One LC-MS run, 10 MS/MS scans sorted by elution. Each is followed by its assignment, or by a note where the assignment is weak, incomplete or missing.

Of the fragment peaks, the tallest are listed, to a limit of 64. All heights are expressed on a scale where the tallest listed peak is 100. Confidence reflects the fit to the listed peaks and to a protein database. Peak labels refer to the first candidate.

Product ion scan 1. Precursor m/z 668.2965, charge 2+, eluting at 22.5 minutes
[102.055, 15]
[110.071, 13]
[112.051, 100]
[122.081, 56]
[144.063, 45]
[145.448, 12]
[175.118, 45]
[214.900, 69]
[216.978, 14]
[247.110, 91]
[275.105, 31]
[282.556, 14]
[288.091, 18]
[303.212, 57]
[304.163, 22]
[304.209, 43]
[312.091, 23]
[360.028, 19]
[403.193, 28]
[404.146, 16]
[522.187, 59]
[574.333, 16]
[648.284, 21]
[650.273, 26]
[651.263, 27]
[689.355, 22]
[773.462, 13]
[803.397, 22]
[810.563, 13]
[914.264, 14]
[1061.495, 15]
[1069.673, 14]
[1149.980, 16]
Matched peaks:
* 175.118 = y1 +R
* 303.212 = y2 +K
* 574.333 = y5 +GVD
* 689.355 = y6 +N(deam)
* 803.397 = y7 +N
* 275.105 = b2 +C(cm)L
* 404.146 = b3 +E
* 247.110 = a2
* 102.055 = immonium E
Top candidate: C(cm)LEENN(deam)GVDKR - 0.95

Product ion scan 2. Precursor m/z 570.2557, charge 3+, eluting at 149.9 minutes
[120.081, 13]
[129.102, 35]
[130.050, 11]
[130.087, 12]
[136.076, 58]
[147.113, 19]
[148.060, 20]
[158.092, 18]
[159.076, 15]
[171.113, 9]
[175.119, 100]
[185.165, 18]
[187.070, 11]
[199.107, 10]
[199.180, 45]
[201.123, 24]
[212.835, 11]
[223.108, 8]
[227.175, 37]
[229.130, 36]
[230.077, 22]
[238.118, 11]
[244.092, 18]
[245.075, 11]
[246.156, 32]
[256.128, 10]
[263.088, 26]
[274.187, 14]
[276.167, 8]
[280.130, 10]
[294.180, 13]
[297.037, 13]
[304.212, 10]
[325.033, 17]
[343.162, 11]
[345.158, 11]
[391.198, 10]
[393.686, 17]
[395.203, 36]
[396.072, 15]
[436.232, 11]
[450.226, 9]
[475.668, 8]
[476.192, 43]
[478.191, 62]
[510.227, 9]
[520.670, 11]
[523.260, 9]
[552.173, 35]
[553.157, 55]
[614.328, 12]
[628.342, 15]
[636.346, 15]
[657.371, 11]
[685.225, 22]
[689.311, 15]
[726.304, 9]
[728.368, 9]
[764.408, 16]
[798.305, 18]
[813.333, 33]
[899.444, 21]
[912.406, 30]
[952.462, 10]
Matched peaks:
* 148.060 = y1 +E
* 263.088 = y2 +D
* 476.192 = b4
* 689.311 = b6 +VN
* 345.158 = b6^2
* 393.686 = b7^2 +P
* 899.444 = b8 +L
* 450.226 = b8^2
* 130.050 = y1-18
* 245.075 = y2-18
* 136.076 = immonium Y
Top candidate: HNSHVNPLPTGYEDE - 0.85; or other - 0.15
Termini: one end was not made by the enzyme

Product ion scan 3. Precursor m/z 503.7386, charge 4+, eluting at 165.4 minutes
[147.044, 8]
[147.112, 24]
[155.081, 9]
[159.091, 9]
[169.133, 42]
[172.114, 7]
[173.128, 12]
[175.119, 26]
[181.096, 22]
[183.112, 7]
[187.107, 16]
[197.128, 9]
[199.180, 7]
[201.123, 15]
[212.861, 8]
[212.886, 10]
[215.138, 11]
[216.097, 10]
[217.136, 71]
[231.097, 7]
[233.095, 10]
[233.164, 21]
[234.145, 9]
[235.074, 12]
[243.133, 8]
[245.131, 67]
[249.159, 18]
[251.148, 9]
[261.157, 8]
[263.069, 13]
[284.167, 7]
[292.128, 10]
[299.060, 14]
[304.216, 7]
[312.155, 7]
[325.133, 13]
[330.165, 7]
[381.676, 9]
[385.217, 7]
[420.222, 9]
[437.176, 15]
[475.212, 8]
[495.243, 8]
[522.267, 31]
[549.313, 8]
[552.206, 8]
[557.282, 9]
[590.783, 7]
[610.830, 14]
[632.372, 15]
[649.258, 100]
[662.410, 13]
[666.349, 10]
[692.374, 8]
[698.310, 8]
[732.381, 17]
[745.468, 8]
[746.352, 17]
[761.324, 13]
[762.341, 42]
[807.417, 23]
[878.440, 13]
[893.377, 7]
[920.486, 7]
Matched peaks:
* 147.112 = y1 +K
* 284.167 = y2 +H
* 385.217 = y3 +T
* 522.267 = y4 +H
* 692.374 = y6 +AV
* 807.417 = y7 +N(deam)
* 878.440 = y8 +A
* 590.783 = y11^2 +SSQ
* 201.123 = b2 +VT
* 330.165 = b3 +E
* 495.243 = y9-17^2
* 183.112 = b2-18
* 312.155 = b3-18
* 173.128 = a2
Top candidate: VTELEC(cm)VSSQAN(deam)AVHTHK - 0.90
Protein's organism: Callithrix jacchus

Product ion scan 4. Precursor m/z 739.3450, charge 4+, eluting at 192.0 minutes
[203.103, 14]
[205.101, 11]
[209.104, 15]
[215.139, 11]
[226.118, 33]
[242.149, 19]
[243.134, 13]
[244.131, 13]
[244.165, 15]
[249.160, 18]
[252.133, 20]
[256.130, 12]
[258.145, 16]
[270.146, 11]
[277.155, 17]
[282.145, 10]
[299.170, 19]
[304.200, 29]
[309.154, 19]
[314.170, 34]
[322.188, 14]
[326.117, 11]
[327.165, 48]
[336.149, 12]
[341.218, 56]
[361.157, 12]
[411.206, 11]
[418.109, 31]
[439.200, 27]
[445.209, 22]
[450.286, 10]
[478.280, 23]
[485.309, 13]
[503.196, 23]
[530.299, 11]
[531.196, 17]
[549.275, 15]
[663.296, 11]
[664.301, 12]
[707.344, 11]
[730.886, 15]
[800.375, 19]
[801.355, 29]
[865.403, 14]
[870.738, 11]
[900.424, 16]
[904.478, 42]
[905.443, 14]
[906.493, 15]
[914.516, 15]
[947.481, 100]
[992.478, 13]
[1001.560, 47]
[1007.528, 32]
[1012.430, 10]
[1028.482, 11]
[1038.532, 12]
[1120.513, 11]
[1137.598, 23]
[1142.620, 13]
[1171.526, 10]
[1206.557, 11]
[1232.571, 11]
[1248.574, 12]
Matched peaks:
* 549.275 = y4
* 664.301 = y5 +N(deam)
* 801.355 = y6 +H
* 900.424 = y7 +V
* 1028.482 = y8 +Q
* 1120.513 = y18^2
* 1206.557 = y20^2 +AT
* 870.738 = y22^3 +PT
* 244.131 = b3 +AAT
* 992.478 = b10
* 258.145 = y2-17
* 1248.574 = y21-17^2
* 226.118 = b3-18
* 327.165 = b4-18
* 270.146 = int(PTA)
* 341.218 = int(LQV)
* 478.280 = int(LQVH)
Top candidate: AATTPTATYNSDRDNSFLQVHN(deam)C(cm)IQK - 0.90

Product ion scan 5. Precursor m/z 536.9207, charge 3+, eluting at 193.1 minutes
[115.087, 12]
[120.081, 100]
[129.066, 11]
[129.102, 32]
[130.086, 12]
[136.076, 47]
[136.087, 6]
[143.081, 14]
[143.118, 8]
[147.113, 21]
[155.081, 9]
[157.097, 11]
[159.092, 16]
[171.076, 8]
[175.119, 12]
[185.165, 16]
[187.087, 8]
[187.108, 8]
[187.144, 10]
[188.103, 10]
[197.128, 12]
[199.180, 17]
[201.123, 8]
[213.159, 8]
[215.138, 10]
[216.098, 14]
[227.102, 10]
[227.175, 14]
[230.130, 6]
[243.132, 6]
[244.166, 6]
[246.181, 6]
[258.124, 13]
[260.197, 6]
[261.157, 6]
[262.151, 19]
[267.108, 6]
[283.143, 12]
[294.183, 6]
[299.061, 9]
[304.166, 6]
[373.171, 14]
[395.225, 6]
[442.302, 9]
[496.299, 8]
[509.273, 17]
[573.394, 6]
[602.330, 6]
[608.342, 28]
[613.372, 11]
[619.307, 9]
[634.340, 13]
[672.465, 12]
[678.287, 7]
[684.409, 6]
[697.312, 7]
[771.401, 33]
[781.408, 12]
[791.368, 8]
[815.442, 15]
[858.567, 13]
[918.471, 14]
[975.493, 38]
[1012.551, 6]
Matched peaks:
* 175.119 = y1 +R
* 262.151 = y2 +S
* 678.287 = y5 +DWD
* 791.368 = y6 +I
* 129.066 = b2 +GA
* 216.098 = b3 +S
* 188.103 = a3
* 136.076 = immonium Y
* 159.092 = immonium W
Top candidate: GASSYITHIDWDSR via the M+1 peak - 0.70; or other - 0.30

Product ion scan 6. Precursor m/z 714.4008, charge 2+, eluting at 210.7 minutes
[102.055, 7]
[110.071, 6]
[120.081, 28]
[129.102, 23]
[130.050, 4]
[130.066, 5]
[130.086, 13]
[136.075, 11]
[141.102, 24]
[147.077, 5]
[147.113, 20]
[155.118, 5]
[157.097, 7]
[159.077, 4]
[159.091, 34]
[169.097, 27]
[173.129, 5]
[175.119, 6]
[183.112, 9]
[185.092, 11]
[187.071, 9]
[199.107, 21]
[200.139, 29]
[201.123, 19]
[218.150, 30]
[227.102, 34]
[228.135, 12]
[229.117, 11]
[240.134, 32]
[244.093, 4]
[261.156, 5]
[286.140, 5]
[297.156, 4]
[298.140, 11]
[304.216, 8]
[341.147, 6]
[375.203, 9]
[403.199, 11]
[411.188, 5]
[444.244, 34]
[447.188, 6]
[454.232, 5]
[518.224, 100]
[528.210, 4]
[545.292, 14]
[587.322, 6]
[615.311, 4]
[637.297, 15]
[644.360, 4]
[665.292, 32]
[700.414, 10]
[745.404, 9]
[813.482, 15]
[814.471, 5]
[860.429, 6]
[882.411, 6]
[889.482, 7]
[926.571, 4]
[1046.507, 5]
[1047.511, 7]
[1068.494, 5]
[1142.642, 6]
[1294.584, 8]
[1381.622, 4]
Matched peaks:
* 175.119 = y1 +R
* 587.322 = y5
* 700.414 = y6 +I
* 813.482 = y7 +I
* 926.571 = y8 +I
* 1142.642 = y10 +TD
* 187.071 = b2 +DA
* 286.140 = b3 +V
* 615.311 = b6 +TDI
* 159.077 = a2
Top candidate: DAVTDIIIANNLR - 0.85; or other - 0.15
Termini: one end was not made by the enzyme

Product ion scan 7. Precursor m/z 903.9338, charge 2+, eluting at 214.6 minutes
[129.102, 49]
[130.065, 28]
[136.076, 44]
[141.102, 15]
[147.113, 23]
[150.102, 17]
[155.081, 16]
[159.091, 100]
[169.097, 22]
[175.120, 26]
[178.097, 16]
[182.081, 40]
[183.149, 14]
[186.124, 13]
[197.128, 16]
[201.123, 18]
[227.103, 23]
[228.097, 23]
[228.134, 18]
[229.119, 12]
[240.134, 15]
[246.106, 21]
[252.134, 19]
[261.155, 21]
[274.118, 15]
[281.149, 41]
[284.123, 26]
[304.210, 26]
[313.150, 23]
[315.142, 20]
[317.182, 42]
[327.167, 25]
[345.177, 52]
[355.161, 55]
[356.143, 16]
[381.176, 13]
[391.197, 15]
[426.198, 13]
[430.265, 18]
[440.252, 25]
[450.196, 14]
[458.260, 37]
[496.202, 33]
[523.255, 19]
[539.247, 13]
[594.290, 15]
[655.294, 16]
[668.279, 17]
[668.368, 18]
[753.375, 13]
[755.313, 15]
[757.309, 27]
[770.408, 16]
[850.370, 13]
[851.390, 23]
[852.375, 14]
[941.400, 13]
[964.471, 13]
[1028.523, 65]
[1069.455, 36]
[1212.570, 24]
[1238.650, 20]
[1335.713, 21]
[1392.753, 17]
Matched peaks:
* 182.081 = y1 +Y
* 281.149 = y2 +V
* 246.106 = b3 +STG
* 345.177 = b4 +V
* 458.260 = b5 +L
* 770.408 = b8 +PTN
* 1212.570 = b12
* 391.197 = y3-18
* 228.097 = b3-18
* 327.167 = b4-18
* 440.252 = b5-18
* 753.375 = b8-17
* 317.182 = a4
* 430.265 = a5
* 313.150 = int(PTN)
* 356.143 = int(PEE)
* 539.247 = int(PTNPE)
* 757.309 = int(PEESWQ)
* 136.076 = immonium Y
* 159.091 = immonium W
Top candidate: STGVLPTNPEESWQVY - 0.90
Termini: one end was not made by the enzyme

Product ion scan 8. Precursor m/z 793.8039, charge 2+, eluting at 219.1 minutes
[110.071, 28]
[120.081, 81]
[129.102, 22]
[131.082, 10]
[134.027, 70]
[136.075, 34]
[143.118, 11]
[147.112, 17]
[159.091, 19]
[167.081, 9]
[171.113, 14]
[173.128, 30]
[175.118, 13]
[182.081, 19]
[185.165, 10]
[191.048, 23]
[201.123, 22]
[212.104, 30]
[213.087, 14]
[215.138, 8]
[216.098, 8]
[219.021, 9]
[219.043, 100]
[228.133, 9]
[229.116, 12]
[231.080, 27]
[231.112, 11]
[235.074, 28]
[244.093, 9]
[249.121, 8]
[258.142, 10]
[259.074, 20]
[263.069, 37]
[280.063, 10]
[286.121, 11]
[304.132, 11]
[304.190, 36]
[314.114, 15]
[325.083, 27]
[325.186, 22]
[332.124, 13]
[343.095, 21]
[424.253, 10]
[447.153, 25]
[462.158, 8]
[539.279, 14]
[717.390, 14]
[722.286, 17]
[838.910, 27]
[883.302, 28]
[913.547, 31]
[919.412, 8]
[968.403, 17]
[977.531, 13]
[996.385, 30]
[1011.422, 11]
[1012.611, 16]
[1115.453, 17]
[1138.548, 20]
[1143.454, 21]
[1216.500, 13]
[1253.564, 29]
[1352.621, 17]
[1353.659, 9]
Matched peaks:
* 182.081 = y1 +Y
* 343.095 = y2 +C(cm)
* 722.286 = b6
* 883.302 = b7 +C(cm)
* 996.385 = b8 +L
* 1143.454 = b9 +F
* 325.083 = y2-18
* 1115.453 = a9
* 120.081 = immonium F
* 136.075 = immonium Y
Top candidate: REC(cm)FGAC(cm)LFTC(cm)Y - 0.90
Termini: one end was not made by the enzyme

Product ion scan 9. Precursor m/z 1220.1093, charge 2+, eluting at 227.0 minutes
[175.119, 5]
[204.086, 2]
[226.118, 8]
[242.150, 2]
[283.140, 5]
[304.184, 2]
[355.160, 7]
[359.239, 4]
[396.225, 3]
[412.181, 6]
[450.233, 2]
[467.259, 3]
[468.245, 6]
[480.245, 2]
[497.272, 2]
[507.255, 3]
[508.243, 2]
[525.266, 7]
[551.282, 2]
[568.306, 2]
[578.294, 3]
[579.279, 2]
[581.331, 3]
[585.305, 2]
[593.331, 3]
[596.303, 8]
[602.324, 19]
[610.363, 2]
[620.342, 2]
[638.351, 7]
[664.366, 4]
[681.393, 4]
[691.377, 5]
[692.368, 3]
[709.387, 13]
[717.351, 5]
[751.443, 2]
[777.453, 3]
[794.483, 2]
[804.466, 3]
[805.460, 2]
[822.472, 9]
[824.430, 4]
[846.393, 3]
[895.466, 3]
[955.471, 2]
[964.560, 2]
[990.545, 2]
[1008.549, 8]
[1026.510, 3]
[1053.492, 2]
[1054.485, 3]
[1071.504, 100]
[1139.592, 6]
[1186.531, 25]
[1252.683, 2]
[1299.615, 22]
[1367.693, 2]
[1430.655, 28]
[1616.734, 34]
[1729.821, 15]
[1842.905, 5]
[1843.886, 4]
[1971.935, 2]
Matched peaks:
* 175.119 = y1 +R
* 359.239 = y3 +AL
* 602.324 = y6 +GGE
* 717.351 = y7 +D
* 846.393 = y8 +E
* 1071.504 = y10 +PQ
* 1186.531 = y11 +D
* 1299.615 = y12 +L
* 1430.655 = y13 +M
* 1616.734 = y14 +W
* 1729.821 = y15 +L
* 1842.905 = y16 +L
* 1971.935 = y17 +E
* 242.150 = b3 +ALG
* 467.259 = b5 +PQ
* 596.303 = b6 +E
* 709.387 = b7 +L
* 822.472 = b8 +L
* 1008.549 = b9 +W
* 1139.592 = b10 +M
* 1252.683 = b11 +L
* 1367.693 = b12 +D
* 1053.492 = y10-18
* 1054.485 = y10-17
* 450.233 = b5-17
* 578.294 = b6-18
* 579.279 = b6-17
* 691.377 = b7-18
* 804.466 = b8-18
* 990.545 = b9-18
* 568.306 = a6
* 681.393 = a7
* 226.118 = int(PQ)
* 283.140 = int(GPQ)
* 355.160 = int(PQE)
* 396.225 = int(LGPQ)
* 412.181 = int(GPQE)
* 468.245 = int(PQEL)
* 581.331 = int(PQELL)
Top candidate: ALGPQELLWMLDPQEDGGEALR via the M+1 peak - 0.99

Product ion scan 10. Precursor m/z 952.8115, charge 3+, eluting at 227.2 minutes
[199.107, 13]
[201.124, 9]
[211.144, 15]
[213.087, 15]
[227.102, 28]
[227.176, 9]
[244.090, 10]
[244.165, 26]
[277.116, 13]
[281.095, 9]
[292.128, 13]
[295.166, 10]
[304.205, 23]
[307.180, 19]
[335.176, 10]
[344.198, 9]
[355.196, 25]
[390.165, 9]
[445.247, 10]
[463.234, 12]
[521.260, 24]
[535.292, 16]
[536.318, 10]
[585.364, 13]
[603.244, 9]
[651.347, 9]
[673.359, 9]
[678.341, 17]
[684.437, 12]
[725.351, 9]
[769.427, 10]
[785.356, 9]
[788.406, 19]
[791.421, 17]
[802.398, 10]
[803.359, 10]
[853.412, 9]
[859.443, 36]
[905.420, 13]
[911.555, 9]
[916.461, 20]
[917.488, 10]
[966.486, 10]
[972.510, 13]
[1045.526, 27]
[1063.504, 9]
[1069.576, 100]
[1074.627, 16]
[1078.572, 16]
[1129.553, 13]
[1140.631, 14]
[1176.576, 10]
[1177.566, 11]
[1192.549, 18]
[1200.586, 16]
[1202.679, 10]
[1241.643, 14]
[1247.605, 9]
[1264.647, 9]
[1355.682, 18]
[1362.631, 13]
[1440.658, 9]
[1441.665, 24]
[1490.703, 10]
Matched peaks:
* 244.165 = y2 +PK
* 585.364 = y5 +LVE
* 684.437 = y6 +V
* 911.555 = y8 +QV
* 1074.627 = y9 +Y
* 1202.679 = y10 +Q
* 769.427 = b6
* 1045.526 = b8 +FE
* 1176.576 = b9 +M
* 1247.605 = b10 +A
* 1362.631 = b11 +D
* 1490.703 = b12 +Q
* 355.196 = y3-18
Top candidate: ERLEQLFEMADQYQYQVVLVEPK via the M+1 peak - 0.85; or other - 0.15
Protein's organism: Callithrix jacchus

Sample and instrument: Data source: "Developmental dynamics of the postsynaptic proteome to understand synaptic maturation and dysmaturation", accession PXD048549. Species in the dataset: Callithrix jacchus and Mus musculus. The sample: health: normal; time: adult; extract: postsynaptic density fraction. Digestion was done with trypsin. Instrument: Q Exactive HF-X, HCD.